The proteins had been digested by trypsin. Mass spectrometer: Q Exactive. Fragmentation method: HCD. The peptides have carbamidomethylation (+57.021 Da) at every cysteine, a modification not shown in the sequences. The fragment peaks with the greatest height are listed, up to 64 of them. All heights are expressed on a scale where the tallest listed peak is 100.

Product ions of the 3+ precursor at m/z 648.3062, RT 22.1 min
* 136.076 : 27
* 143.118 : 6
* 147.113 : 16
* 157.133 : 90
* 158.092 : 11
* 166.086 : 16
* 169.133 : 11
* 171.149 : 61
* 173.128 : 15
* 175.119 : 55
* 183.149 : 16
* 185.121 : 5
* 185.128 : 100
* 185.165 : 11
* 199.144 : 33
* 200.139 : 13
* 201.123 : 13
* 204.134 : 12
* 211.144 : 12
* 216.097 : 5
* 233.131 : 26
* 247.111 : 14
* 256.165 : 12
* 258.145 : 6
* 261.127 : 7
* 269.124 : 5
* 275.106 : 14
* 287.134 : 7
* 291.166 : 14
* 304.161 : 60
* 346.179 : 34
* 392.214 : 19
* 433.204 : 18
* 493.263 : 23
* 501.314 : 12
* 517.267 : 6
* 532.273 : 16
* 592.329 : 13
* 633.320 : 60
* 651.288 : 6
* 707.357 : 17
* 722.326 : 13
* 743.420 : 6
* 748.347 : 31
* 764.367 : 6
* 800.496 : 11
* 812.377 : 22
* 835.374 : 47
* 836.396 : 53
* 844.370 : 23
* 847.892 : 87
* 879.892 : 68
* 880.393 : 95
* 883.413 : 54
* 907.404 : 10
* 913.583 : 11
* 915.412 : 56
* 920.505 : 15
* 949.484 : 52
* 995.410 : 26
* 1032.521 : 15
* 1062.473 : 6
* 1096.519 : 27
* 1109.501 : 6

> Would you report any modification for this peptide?
Yes, modified as follows: oxidation on M7.

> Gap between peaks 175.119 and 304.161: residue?
It works out to 129.042, which fits glutamate (E) (residue mass 129.043).

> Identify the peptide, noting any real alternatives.
IAAFREM(+15.99)ICSDTVEER, probability 99%

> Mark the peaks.
a(2): 157.133
y(1)-NH3: 158.092
internal-TV-CO: 173.128
y(1): 175.119
b(2): 185.128
internal-TV: 201.123
internal-M(+15.99)I-CO: 233.131
b(3): 256.165
internal-M(+15.99)I: 261.127
y(2)-NH3: 287.134
y(2): 304.161
y(3): 433.204
y(4): 532.273
y(5): 633.320
y(6): 748.347
y(13)-CH4SO++: 812.377
y(7): 835.374
y(13)++: 844.370
y(14)-CH4SO++: 847.892
y(14)++: 879.892
y(14)++ 13C: 880.393
y(15)-CH4SO++: 883.413
y(15)++: 915.412
y(8): 995.410
Further peaks fit a co-eluting peptide: VVM(+15.99)IEDVTTSGK [z=2] - y(1) 147.113, b(2) 199.144, y(2) 204.134, y(3) 291.166, b(3) 346.179, y(4) 392.214, y(5) 493.263, y(6) 592.329, y(7) 707.357, y(8) 836.396, y(9) 949.484, y(10) 1096.519